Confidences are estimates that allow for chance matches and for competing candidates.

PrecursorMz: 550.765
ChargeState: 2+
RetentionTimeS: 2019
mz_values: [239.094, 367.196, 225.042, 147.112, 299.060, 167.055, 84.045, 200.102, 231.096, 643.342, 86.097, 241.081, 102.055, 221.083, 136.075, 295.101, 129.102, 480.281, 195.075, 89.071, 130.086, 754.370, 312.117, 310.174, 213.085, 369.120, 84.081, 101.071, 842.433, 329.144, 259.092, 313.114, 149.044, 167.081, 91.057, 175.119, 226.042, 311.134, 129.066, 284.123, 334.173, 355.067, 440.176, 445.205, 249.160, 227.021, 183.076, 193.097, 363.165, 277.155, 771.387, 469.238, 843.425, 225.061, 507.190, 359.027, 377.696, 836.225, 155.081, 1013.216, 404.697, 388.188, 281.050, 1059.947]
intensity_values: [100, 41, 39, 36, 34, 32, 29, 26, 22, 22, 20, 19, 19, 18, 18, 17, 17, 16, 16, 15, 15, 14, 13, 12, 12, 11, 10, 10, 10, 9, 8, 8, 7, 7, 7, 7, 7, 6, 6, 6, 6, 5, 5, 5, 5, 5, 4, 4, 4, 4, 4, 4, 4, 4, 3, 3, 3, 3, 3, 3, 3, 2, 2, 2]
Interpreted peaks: y(3) at 367.196, y(1) at 147.112, imm E-H2O at 84.045, a(2) at 231.096, y(5) at 643.342, imm L/I at 86.097, b(2)-H2O at 241.081, a(1) at 102.055, imm Y at 136.075, y(1)-H2O at 129.102, y(4) at 480.281, y(1)-NH3 at 130.086, y(6)-NH3 at 754.370, b(3)-H2O at 312.117, y(2) at 310.174, imm K-NH3 at 84.081, imm Q at 101.071, y(7) at 842.433, EAQ internal at 329.144, b(2) at 259.092, EAQ-H2O internal at 311.134, YLG internal at 334.173, b(4)-H2O at 440.176, AQY internal at 363.165
Sequences that fit:
1. EEAQYLGYK, confident
Theoretical neutral mass: 1099.5186 Da | Matched intensity: 46% | Protein: Metal-dependent carboxypeptidase (NITMOv2_0918, A0A0K2G9S9) | Position in protein: 151-159

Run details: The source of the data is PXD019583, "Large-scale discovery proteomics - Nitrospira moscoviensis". The sample was sourced from Nitrospira moscoviensis. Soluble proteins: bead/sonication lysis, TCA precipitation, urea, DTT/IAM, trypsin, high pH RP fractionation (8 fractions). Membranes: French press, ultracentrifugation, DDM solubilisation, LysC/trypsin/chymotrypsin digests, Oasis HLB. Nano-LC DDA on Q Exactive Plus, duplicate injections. Recorded for this sample: run type: fraction series; strain: M-1; genome: NZ_CP011801.1; material: cells; medium: NOB mineral salts medium with nitrite; setting: membrane bioreactor, steady state; extract: soluble protein fraction, high pH reversed-phase fractionated; fraction: high pH fraction 2. enzyme=trypsin.